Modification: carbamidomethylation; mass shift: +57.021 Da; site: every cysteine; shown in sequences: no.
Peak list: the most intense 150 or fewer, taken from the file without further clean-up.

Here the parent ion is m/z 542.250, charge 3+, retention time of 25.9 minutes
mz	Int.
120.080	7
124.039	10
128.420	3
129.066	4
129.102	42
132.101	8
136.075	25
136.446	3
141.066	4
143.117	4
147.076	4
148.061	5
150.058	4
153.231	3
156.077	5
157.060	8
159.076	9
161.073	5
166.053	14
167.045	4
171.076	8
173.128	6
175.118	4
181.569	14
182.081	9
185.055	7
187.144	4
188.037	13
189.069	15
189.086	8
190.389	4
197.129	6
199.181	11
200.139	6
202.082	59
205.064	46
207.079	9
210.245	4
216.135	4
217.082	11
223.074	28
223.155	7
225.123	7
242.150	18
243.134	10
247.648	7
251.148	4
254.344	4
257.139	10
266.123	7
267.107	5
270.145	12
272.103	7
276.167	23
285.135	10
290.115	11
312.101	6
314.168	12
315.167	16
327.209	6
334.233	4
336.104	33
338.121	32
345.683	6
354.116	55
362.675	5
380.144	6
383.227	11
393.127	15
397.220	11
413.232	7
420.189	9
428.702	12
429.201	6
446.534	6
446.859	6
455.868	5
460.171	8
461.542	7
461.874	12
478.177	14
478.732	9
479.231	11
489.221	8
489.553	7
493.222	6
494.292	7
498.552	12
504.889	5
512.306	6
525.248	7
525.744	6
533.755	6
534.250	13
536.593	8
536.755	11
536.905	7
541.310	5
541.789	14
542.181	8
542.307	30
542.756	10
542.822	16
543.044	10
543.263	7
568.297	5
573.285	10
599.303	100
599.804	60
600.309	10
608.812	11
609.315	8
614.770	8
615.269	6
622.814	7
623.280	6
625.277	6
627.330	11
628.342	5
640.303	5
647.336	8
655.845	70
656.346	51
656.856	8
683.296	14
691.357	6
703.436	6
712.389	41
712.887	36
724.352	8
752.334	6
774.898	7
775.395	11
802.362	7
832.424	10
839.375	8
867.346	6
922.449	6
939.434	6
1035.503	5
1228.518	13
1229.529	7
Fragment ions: F immonium 120.080, y1 132.101, y2-H2O 242.150, y2-NH3 243.134, b4-H2O++ 247.648, a2 257.139, b2 285.135, b5++ 314.168, b6-NH3++ 362.675, y3 397.220, b3 413.232, b7-NH3++ 420.189, b7++ 428.702, b7++ 13C 429.201, b8++ 493.222, b4-H2O 494.292, b4 512.306, b10++ 614.770, b10++ 13C 615.269, y5-NH3 623.280, b5 627.330, y5 640.303, b11++ 683.296, b6-NH3 724.352, y6-NH3 752.334, b7-NH3 839.375, y7-NH3 867.346, b10 1228.518, b10 13C 1229.529
First choice: HFKVDNDENEHQL (almost certain, 99%)
Theoretical neutral mass: 1623.7277 Da | Share of listed intensity explained: 15% | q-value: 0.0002 | Protein: Nucleophosmin (NPM1, P06748) | Protein positions: 30-42 | Protein's organism: Homo sapiens | Precursor neutral mass: 1623.728 Da | Residues whose order the peaks leave open: H1-F2, N6-D7, N9-E10

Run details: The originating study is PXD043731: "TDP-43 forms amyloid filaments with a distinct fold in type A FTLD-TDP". The sample was sourced from Homo sapiens. The study determines cryo-EM structures of assembled TDP-43 filaments from prefrontal cortex of individuals with type A FTLD-TDP. Mass spectrometry of the sarkosyl-insoluble, pronase-treated filament fraction was used to identify post-translational modifications of assembled TDP-43. The two runs are STAGE-tip fractions of chymotryptic digests; there is no control group. The sample was digested using chymotrypsin. Instrument: Orbitrap Eclipse, HCD.